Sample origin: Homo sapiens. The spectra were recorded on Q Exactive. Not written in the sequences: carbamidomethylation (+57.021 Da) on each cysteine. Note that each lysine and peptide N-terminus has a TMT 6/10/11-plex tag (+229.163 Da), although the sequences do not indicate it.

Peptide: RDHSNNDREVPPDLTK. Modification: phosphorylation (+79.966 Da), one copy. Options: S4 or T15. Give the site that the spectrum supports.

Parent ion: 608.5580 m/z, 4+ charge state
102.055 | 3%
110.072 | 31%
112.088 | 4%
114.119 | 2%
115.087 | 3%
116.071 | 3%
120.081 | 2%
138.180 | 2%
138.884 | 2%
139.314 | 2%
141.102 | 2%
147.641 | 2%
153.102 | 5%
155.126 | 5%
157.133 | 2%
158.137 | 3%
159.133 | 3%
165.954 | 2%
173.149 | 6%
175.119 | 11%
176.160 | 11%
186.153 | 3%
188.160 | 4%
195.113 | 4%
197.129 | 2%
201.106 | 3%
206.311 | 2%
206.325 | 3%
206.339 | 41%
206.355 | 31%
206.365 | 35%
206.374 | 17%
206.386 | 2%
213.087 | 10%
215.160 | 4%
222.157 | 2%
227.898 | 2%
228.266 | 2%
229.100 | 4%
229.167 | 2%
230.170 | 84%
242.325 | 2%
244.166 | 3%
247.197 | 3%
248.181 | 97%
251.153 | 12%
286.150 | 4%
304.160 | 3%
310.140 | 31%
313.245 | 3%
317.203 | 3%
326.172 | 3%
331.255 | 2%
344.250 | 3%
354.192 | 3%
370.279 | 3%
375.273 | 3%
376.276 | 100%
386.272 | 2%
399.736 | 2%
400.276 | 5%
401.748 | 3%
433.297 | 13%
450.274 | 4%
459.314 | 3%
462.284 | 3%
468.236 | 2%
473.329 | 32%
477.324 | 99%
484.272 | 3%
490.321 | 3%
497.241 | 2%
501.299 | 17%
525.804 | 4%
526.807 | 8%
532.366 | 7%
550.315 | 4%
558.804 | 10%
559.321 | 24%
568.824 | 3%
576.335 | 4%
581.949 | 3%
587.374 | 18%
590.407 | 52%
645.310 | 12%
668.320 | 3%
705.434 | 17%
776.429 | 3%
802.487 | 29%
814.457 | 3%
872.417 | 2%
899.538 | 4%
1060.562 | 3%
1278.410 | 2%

The location is S4: RDHS(ph)NNDREVPPDLTK. A modification at S4 accounts for y2 at 477.324, y3 at 590.407 and y5 at 802.487, whereas one at T15 does not.

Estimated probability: 99%
Fragment assignments: y1 at 376.276; y2 at 477.324; tag ion at 230.170; y3 at 590.407; immonium H at 110.072; int PPD at 310.140; y5 at 802.487; y4 at 705.434; b2 at 501.299; b2 2+ at 251.153; y6 2+ at 450.274; immonium R-NH3 at 112.088; y6 at 899.538; b9-H3PO4 2+ at 668.320; b4-H3PO4 2+ at 354.192; immonium E at 102.055; int EVP at 326.172; b2-NH3 at 484.272; y2-H2O at 459.314; y5 2+ at 401.748; b6-H3PO4 2+ at 468.236; b13-H3PO4 2+ at 872.417; b1 at 386.272